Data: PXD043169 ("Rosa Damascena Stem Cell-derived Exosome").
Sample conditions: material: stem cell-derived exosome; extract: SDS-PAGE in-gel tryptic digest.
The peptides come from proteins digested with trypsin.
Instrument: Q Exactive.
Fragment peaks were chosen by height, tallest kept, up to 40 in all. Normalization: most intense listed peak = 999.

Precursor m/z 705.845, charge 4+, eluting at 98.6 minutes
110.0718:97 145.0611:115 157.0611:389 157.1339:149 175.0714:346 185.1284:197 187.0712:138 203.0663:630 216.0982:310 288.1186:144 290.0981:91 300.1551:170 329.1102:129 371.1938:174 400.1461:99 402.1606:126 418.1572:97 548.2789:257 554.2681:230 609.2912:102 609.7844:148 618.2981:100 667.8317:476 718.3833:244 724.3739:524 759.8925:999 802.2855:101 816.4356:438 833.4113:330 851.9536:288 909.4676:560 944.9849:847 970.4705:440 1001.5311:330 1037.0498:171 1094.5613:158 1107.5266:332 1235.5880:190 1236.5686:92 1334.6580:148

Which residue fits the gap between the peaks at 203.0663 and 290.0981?
The interval measures 87.0318 and matches serine (S), residue mass 87.0320.

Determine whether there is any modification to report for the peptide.
No reportable modification.

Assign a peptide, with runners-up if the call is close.
SDSGANTDALADALAIVQHHDAVSGTQR [high, 99%]

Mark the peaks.
759.8925: y14++
944.9849: y18++
203.0663: b2
909.4676: y17++
724.3739: y13++
667.8317: y12++
970.4705: y9
816.4356: y15++
175.0714: a2
1107.5266: y10
833.4113: y8
1001.5311: y19++
216.0982: int. NT
851.9536: y16++
548.2789: y5
718.3833: y7
554.2681: y10++
185.1284: int. AL
1235.5880: y11
371.1938: int. DALA
1037.0498: y20++
300.1551: int. DAL
1094.5613: y21++
157.1339: int. AL-CO
1334.6580: y12
609.7844: y11-NH3++
288.1186: int. TDA
187.0712: int. DA
329.1102: b4-H2O
402.1606: int. ANTD
145.0611: int. SG
609.2912: y11-H2O++
802.2855: b9-NH3
618.2981: y11++
400.1461: b5-H2O
418.1572: b5
110.0718: imm(H)
290.0981: b3

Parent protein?
Alpha-mannosidase (RchiOBHm_Chr2g0176491, A0A2P6S6R7, Rosa chinensis), residues 393 to 420.